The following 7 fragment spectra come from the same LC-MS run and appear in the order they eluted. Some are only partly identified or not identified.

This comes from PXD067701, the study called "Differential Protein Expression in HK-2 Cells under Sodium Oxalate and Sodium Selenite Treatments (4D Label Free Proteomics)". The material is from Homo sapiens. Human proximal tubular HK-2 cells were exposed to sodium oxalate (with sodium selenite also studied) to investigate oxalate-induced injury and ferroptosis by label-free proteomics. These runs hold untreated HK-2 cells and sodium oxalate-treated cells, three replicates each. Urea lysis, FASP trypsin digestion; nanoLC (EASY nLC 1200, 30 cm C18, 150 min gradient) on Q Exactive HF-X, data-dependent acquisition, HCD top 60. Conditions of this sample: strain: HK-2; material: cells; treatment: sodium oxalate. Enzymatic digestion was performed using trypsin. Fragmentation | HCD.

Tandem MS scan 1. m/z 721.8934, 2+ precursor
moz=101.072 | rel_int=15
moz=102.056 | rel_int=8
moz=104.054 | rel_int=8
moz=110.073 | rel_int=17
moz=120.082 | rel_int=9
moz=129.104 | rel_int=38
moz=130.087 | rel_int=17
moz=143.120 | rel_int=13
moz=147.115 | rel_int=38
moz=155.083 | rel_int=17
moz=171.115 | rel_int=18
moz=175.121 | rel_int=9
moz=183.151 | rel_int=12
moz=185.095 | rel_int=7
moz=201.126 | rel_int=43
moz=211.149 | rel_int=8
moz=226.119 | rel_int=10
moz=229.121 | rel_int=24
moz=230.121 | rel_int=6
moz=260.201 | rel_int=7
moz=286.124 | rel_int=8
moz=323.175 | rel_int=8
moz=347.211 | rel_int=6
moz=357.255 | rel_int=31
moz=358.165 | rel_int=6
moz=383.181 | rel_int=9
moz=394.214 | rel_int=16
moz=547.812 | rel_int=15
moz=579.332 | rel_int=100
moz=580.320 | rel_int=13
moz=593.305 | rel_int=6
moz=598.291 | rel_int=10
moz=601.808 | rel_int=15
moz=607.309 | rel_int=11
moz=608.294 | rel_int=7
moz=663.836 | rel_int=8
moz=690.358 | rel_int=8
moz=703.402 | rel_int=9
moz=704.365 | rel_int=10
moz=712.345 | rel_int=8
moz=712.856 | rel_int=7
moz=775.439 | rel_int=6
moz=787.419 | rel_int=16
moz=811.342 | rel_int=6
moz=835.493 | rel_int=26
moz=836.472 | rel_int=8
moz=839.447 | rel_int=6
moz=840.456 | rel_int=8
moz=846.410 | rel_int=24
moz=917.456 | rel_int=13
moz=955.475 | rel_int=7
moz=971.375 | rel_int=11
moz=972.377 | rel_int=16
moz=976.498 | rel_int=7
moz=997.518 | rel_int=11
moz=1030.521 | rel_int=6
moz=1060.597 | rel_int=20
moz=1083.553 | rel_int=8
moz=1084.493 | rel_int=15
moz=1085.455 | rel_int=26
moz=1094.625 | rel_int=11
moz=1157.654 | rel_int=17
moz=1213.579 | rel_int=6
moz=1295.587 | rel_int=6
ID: PGMPPQPQGPAPLR
Match confidence: fair
Matched peaks:
- 101.072: imm. Q
- 104.054: imm. M
- 155.083: b(2)
- 175.121: y(1)
- 226.119: int GPA
- 286.124: b(3)
- 323.175: int PPQ
- 383.181: b(4)
- 579.332: y(11)²⁺
- 608.294: b(6)
- 835.493: y(8)
- 1060.597: y(10)
- 1157.654: y(11)

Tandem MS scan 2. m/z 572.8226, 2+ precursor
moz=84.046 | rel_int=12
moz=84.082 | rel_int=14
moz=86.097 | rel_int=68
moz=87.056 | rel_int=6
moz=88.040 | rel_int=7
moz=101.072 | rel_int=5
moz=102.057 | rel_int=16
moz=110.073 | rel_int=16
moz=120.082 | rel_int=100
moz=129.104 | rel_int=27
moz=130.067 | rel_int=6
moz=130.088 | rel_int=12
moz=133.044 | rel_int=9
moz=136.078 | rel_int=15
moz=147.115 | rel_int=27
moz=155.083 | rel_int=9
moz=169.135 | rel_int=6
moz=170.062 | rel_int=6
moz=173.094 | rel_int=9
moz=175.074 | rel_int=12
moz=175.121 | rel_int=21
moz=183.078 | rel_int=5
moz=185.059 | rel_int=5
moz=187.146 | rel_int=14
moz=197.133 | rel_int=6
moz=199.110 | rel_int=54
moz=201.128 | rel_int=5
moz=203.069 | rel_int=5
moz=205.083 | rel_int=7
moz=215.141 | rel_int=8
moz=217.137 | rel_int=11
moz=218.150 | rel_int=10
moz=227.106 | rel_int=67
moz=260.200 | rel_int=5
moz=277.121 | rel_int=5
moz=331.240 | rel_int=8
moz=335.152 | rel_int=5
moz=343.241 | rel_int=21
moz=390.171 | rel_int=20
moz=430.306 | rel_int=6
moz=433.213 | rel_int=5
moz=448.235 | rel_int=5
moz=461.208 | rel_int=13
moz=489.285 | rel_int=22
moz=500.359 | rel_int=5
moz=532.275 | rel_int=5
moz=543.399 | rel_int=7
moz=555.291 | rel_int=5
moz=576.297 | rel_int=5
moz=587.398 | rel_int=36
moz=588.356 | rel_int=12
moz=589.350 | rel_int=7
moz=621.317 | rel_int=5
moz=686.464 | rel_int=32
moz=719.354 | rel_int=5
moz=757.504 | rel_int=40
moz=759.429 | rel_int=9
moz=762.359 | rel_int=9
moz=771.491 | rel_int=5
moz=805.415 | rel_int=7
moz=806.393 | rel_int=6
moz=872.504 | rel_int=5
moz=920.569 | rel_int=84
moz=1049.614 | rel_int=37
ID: DSGNDIIVLAK
Match confidence: good
Monoisotopic mass: 1143.6136 Da
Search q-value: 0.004
Residues the ladder does not order: D1-S2, G3-N4, D5-I6
Matched peaks:
- 84.082: imm. K-NH3
- 86.097: imm. L/I
- 87.056: imm. N
- 88.040: a(1)
- 129.104: y(1)-H2O
- 130.088: y(1)-NH3
- 147.115: y(1)
- 175.074: a(2)
- 185.059: b(2)-H2O
- 201.128: y(2)-NH3
- 203.069: b(2)
- 218.150: y(2)
- 331.240: y(3)
- 430.306: y(4)
- 543.399: y(5)
- 771.491: y(7)

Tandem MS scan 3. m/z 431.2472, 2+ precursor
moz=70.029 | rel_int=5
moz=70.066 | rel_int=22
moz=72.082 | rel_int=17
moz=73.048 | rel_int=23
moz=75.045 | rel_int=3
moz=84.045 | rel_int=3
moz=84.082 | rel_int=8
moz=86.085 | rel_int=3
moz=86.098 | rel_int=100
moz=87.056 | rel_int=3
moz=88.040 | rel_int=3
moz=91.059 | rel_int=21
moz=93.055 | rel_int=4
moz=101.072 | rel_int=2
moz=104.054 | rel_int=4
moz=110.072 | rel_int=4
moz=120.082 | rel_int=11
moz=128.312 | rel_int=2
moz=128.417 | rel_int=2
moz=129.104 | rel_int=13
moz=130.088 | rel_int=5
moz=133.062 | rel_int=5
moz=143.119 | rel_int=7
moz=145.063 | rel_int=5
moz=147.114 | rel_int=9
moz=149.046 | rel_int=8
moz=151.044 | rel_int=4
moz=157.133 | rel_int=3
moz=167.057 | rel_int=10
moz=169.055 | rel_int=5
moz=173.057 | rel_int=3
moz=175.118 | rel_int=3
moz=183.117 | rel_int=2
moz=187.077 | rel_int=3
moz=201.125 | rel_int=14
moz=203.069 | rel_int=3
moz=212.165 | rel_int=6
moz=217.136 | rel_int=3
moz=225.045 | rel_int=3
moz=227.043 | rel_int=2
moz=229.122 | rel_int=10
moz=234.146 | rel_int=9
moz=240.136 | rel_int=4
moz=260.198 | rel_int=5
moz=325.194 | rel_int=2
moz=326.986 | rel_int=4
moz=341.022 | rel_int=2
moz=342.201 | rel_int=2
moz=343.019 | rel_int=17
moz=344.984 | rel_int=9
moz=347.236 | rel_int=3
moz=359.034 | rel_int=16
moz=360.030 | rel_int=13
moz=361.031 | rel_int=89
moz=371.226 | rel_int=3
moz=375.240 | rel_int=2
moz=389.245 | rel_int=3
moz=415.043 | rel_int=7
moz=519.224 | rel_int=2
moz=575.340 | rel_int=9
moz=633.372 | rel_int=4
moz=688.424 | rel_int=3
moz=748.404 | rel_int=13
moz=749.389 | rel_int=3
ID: IDLMELK
Match confidence: fair
Matched peaks:
- 84.045: imm. E-H2O
- 84.082: imm. K-NH3
- 86.098: imm. L/I
- 88.040: imm. D
- 104.054: imm. M
- 129.104: y(1)-H2O
- 130.088: y(1)-NH3
- 147.114: y(1)
- 201.125: a(2)
- 229.122: b(2)
- 260.198: y(2)
- 342.201: b(3)
- 371.226: y(3)-H2O
- 389.245: y(3)
- 633.372: y(5)
- 748.404: y(6)

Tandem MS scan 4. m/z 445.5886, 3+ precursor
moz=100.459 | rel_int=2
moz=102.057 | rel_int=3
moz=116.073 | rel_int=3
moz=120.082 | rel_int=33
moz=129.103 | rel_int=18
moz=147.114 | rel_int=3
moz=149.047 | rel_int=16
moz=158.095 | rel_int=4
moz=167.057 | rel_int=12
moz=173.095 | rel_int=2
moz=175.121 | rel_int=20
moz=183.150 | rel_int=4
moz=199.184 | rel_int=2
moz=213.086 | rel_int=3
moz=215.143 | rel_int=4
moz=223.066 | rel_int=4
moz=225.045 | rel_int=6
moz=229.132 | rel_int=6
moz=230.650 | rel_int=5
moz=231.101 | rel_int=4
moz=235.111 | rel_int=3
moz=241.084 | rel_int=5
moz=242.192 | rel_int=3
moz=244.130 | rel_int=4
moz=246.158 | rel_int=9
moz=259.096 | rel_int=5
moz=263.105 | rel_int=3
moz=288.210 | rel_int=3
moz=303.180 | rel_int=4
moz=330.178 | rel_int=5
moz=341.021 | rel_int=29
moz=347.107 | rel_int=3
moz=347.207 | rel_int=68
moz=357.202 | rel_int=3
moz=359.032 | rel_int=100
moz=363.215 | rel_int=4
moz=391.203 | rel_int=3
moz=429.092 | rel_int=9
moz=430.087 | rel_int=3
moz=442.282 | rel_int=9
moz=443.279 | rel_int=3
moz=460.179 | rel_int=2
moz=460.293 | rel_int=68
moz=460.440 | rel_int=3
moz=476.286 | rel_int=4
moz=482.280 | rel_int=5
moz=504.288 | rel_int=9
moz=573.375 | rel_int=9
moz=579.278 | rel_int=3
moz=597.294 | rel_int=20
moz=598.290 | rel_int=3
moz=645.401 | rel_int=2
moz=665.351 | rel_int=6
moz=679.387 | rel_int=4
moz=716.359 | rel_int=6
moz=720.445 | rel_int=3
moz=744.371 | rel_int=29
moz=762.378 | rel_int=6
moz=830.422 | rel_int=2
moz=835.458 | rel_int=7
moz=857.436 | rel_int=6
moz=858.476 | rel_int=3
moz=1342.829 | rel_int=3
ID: EEIKDFLLTAR
Match confidence: firm
Monoisotopic mass: 1333.7242 Da
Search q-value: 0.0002
From protein: Large ribosomal subunit protein eL38 (RPL38, P63173)
Organism: Homo sapiens
Residues the ladder does not order: none
Matched peaks:
- 102.057: a(1)
- 120.082: imm. F
- 158.095: y(1)-NH3
- 173.095: int TA
- 175.121: y(1)
- 215.143: int LT
- 229.132: y(2)-NH3
- 230.650: y(4)²⁺
- 231.101: a(2)
- 235.111: int DF-CO
- 241.084: b(2)-H2O
- 244.130: int KD
- 246.158: y(2)
- 259.096: b(2)
- 263.105: int DF
- 330.178: y(3)-NH3
- 347.207: y(3)
- 391.203: int KDF
- 442.282: y(4)-H2O
- 460.293: y(4)
- 482.280: y(8)²⁺
- 504.288: int IKDF
- 573.375: y(5)
- 597.294: b(5)-H2O
- 720.445: y(6)
- 744.371: b(6)-H2O
- 762.378: b(6)
- 835.458: y(7)
- 857.436: b(7)-H2O

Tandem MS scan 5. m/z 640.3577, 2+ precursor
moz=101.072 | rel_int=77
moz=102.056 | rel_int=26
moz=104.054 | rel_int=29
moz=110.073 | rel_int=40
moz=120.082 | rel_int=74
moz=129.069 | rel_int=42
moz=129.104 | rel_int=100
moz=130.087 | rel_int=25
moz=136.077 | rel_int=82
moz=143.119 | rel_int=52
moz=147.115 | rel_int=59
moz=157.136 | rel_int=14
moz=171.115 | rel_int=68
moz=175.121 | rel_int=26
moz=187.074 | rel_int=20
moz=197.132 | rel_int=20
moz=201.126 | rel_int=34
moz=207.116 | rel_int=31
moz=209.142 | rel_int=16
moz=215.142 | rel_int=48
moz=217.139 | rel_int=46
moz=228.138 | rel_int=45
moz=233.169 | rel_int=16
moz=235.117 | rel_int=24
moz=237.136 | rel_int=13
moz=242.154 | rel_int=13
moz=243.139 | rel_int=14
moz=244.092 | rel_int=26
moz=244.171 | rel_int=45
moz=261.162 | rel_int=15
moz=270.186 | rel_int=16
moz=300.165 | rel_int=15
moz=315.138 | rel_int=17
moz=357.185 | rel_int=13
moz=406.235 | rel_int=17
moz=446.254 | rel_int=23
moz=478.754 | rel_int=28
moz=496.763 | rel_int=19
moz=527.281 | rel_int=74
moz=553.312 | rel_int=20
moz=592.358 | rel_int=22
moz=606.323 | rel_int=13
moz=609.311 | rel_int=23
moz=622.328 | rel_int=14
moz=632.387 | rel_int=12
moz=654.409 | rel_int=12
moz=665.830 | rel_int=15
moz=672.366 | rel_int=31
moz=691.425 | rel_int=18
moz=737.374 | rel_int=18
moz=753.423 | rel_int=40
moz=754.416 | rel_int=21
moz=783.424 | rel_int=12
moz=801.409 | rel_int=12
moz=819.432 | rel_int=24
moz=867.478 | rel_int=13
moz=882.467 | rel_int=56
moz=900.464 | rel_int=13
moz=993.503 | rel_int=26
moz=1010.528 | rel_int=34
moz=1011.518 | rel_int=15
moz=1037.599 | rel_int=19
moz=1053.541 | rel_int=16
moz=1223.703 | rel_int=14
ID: GLVQEISFGTTK
Match confidence: firm
Monoisotopic mass: 1278.6820 Da
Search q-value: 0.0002
From protein: T-complex protein 1 subunit epsilon (CCT5, P48643)
Organism: Homo sapiens
Residues the ladder does not order: G1-L2, I6-F8, G9-T11
Matched peaks:
- 101.072: imm. Q
- 102.056: imm. E
- 120.082: imm. F
- 129.104: y(1)-H2O
- 130.087: y(1)-NH3
- 143.119: a(2)
- 147.115: y(1)
- 171.115: b(2)
- 270.186: b(3)
- 406.235: y(4)
- 496.763: y(9)-H2O²⁺
- 622.328: y(6)-H2O
- 753.423: y(7)
- 882.467: y(8)
- 993.503: y(9)-NH3
- 1010.528: y(9)

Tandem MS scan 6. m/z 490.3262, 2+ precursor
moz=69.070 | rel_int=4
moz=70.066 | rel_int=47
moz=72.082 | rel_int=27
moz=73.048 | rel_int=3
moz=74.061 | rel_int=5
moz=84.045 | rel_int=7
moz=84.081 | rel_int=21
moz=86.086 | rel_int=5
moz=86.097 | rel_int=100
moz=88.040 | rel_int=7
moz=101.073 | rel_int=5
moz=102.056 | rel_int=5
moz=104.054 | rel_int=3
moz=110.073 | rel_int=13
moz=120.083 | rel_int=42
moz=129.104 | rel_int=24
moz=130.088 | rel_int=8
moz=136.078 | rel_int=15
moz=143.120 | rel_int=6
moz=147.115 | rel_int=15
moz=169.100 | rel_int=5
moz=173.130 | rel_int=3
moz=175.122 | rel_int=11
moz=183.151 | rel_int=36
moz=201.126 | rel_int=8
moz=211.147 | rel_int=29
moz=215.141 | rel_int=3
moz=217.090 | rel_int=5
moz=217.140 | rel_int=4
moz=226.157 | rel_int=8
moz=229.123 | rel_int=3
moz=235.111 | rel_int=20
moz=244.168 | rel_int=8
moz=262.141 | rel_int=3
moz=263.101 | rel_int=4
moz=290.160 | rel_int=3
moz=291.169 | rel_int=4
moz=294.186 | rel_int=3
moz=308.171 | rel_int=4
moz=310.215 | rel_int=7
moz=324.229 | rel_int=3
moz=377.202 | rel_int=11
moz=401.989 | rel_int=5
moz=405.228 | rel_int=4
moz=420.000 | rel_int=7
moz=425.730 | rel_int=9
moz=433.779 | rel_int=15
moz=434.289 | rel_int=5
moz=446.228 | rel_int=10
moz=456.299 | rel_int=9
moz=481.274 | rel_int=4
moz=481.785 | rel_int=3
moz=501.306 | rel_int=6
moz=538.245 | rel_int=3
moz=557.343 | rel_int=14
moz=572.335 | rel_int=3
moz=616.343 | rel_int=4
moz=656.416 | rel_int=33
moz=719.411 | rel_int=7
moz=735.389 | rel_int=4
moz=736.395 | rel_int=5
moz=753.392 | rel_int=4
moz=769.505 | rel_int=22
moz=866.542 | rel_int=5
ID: LPIVTPALR
Match confidence: firm
Monoisotopic mass: 978.6226 Da
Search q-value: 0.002
From protein: Importin subunit alpha-1 (KPNA2, P52292)
Organism: Homo sapiens
Residues the ladder does not order: P6-L8
Matched peaks:
- 70.066: imm. P
- 72.082: imm. V
- 74.061: imm. T
- 86.097: imm. L/I
- 169.100: int PA
- 173.130: int VT-CO
- 175.122: y(1)
- 183.151: a(2)
- 201.126: int VT
- 211.147: b(2)
- 310.215: int PIV
- 324.229: b(3)
- 433.779: y(8)²⁺
- 456.299: y(4)
- 557.343: y(5)
- 656.416: y(6)
- 769.505: y(7)
- 866.542: y(8)

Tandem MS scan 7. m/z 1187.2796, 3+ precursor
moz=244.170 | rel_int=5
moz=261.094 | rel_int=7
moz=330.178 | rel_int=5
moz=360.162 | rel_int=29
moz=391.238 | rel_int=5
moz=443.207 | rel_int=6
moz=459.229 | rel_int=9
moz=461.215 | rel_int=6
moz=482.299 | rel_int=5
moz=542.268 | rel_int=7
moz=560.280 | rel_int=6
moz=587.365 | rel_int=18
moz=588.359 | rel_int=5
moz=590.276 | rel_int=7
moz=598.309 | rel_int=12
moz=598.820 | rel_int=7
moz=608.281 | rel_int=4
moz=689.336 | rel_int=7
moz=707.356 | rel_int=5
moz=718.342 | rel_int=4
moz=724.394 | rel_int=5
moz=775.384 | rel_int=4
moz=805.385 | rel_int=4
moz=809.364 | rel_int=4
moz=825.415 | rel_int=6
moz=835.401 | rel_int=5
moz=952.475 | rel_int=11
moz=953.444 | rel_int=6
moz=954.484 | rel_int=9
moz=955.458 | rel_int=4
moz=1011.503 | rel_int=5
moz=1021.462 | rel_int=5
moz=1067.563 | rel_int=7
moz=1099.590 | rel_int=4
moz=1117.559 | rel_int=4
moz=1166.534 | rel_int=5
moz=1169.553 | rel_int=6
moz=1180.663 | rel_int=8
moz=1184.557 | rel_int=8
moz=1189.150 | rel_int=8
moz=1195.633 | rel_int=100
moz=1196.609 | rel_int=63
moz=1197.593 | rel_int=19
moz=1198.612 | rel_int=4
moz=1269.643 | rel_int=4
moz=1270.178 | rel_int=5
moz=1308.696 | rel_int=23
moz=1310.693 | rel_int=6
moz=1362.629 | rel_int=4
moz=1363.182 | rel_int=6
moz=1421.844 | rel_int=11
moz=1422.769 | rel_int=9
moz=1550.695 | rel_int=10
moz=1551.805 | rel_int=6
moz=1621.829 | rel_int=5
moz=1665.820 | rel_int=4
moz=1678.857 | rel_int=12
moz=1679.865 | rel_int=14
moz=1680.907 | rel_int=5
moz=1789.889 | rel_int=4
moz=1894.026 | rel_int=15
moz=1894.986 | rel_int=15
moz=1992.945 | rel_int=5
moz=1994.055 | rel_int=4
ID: unassigned